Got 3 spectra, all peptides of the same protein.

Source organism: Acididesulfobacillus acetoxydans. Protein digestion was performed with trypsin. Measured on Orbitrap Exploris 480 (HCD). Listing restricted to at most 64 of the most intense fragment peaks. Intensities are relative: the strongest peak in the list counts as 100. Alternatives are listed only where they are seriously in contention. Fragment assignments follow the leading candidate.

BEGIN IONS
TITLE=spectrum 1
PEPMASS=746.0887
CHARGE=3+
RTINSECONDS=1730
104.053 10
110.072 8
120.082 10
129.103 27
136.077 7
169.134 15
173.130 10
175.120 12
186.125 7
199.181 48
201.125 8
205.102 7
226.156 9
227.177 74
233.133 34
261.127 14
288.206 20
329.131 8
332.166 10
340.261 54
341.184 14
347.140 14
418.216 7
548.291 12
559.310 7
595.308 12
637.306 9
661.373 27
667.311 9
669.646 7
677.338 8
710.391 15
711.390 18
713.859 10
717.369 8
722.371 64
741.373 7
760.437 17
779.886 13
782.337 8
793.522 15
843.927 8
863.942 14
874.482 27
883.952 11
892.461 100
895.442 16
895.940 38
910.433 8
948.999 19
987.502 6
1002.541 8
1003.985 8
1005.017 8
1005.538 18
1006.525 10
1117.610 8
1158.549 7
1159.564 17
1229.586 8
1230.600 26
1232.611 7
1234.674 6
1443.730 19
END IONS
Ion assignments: 175.120 (y1 +R), 288.206 (y2 +I), 548.291 (y4 +ME), 661.373 (y5 +I), 760.437 (y6 +V), 874.482 (y7 +N), 1117.610 (y9 +DK), 559.310 (y9++), 1443.730 (y12 +PND), 722.371 (y12++), 779.886 (y13++ +D), 843.927 (y14++ +K), 892.461 (y15++ +P), 948.999 (y16++ +L), 1005.538 (y17++ +L), 227.177 (b2 +IL), 340.261 (b3 +L), 793.522 (b7), 1234.674 (b11), 713.859 (y12-NH3++), 883.952 (y15-NH3++), 199.181 (a2), 226.156 (internal PK), 341.184 (internal PKD), 667.311 (internal PKDPND), 104.053 (M immonium)
Candidates:
1) ILLLPKDPNDDKNVIMEIR [99%]

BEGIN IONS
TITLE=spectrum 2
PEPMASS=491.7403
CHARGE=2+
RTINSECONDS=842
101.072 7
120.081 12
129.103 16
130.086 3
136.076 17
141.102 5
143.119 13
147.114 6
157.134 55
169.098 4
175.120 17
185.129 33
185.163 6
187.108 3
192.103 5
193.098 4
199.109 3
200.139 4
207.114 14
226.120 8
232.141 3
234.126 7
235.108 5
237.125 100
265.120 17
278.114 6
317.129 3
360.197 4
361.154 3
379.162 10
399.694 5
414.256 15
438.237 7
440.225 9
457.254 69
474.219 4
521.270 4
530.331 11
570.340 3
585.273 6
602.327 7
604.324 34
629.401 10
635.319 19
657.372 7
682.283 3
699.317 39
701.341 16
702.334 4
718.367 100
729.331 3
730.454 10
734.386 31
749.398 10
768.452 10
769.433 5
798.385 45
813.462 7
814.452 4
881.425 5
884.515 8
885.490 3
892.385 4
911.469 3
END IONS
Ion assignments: 175.120 (y1 +R), 232.141 (y2 +G), 360.197 (y3 +Q), 457.254 (y4 +P), 604.324 (y5 +F), 718.367 (y6 +N), 881.425 (y7 +Y), 265.120 (b2 +TY), 379.162 (b3 +N), 440.225 (y4-NH3), 701.341 (y6-NH3), 361.154 (b3-H2O), 237.125 (a2), 226.120 (internal PQ), 278.114 (internal YN), 101.072 (Q immonium), 120.081 (F immonium), 136.076 (Y immonium)
Candidates:
1) TYNFPQGR [90%]
Likely co-fragmented peptide: ALVNM(+15.99)SGFK, 2+, precursor 491.76. Ions: 147.114 (y1), 185.129 (b2), 438.237 (y4), 585.273 (y5), 699.317 (y6), 798.385 (y7), 911.469 (y8)

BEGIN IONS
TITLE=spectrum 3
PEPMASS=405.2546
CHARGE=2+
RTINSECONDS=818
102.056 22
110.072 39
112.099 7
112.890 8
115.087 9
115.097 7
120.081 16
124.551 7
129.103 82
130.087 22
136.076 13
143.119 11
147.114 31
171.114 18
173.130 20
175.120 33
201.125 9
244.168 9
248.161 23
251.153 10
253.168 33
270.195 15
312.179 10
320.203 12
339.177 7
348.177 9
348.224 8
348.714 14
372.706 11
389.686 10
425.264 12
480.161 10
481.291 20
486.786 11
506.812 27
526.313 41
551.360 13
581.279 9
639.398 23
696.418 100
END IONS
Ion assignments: 175.120 (y1 +R), 312.179 (y2 +H), 425.264 (y3 +L), 526.313 (y4 +T), 639.398 (y5 +L), 320.203 (y5++), 696.418 (y6 +G), 348.714 (y6++), 171.114 (b2 +IG), 143.119 (a2), 110.072 (H immonium)
Candidates:
1) IGLTLHR [99%]

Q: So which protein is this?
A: Peptide chain release factor 1 (prfA, A0A8S0XAE8).

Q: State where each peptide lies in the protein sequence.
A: ILLLPKDPNDDKNVIMEIR (97-115), TYNFPQGR (307-314), IGLTLHR (320-326).

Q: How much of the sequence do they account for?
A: 34 of 356 amino acid residues (10%).